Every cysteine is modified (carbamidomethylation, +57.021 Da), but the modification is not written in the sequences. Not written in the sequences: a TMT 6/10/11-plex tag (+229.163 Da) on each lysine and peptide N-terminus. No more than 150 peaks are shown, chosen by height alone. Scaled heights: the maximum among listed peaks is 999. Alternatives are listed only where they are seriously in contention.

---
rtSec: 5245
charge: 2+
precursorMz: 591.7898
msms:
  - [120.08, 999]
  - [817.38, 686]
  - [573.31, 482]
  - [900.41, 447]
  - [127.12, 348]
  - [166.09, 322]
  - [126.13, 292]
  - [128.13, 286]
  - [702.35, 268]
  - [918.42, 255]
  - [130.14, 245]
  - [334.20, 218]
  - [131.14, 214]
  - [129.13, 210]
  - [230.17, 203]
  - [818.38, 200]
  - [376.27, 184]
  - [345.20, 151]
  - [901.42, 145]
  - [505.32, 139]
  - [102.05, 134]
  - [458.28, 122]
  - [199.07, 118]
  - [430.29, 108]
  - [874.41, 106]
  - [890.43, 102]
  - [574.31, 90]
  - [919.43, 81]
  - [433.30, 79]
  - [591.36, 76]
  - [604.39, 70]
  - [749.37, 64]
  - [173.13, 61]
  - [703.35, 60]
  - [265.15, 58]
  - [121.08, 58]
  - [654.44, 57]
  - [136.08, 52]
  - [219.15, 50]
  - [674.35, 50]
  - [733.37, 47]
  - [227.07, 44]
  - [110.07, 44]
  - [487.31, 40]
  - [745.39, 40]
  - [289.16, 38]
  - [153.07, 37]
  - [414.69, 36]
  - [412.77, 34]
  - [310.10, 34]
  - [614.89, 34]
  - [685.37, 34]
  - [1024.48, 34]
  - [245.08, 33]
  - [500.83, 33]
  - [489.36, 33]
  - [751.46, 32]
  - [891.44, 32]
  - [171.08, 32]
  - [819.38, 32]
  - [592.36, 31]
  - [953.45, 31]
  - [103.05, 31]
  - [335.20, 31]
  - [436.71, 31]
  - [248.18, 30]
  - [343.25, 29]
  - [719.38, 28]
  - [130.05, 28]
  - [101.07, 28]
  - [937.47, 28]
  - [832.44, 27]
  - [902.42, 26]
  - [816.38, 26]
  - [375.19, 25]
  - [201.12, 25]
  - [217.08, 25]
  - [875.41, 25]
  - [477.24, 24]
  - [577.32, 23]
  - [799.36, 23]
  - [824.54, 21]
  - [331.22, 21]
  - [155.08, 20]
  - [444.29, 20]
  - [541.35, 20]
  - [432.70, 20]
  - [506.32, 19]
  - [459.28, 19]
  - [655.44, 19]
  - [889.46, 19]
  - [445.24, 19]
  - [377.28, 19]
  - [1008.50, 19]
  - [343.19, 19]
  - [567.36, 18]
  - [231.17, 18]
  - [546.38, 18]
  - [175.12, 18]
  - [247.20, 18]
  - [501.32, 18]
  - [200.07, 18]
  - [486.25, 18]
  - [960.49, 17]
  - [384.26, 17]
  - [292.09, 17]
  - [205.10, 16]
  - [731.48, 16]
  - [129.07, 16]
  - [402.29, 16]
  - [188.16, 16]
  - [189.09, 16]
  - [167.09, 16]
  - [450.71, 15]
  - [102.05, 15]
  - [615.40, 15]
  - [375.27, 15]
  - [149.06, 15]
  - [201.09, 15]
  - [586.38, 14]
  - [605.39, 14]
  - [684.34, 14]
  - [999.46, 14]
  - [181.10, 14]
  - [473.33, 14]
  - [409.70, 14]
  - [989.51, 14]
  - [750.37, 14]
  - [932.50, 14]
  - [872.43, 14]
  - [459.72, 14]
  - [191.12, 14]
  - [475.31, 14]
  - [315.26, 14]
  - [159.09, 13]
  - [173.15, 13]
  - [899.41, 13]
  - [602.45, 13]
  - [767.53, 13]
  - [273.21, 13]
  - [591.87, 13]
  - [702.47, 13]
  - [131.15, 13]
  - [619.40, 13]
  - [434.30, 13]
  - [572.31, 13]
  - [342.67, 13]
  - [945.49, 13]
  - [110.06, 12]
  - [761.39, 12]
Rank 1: DLDEDTVF
Confidence in the match: near certain
Modifications: only the fixed ones
Calculated mass: 1181.5655 Da
Precursor error: -0.4 ppm
Residues the ladder does not order: none
Ions assigned: 166.09 [y1], 265.15 [y2], 345.20 [b1], 458.28 [b2], 573.31 [b3], 702.35 [b4], 817.38 [b5], 918.42 [b6], 684.34 [b4-H2O], 799.36 [b5-H2O], 900.41 [b6-H2O], 430.29 [a2], 674.35 [a4], 890.43 [a6], 173.13 [internal TV-CO], 189.09 [internal DT-CO], 199.07 [internal DT-H2O], 201.12 [internal TV], 217.08 [internal DT], 227.07 [internal DE-H2O], 245.08 [internal DE], 102.05 [immonium E], 120.08 [immonium F], 230.17 [cleaved tag], 126.13 [reporter], 127.12 [reporter], 128.13 [reporter], 129.13 [reporter], 130.14 [reporter], 131.14 [reporter], 131.15 [reporter], 121.08 [immonium F iso1], 167.09 [y1 iso1], 200.07 [internal DT-H2O iso1], 231.17 [cleaved tag iso1], 459.28 [b2 iso1], 574.31 [b3 iso1], 703.35 [b4 iso1], 818.38 [b5 iso1], 819.38 [b5 iso2], 891.44 [a6 iso1], 901.42 [b6-H2O iso1], 902.42 [b6-H2O iso2], 919.43 [b6 iso1]

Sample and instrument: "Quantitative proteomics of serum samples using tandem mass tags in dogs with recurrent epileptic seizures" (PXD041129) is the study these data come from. The origin of the sample is Canis lupus. Experimental condition: material: serum. The proteins underwent trypsin digestion. Run on Q Exactive.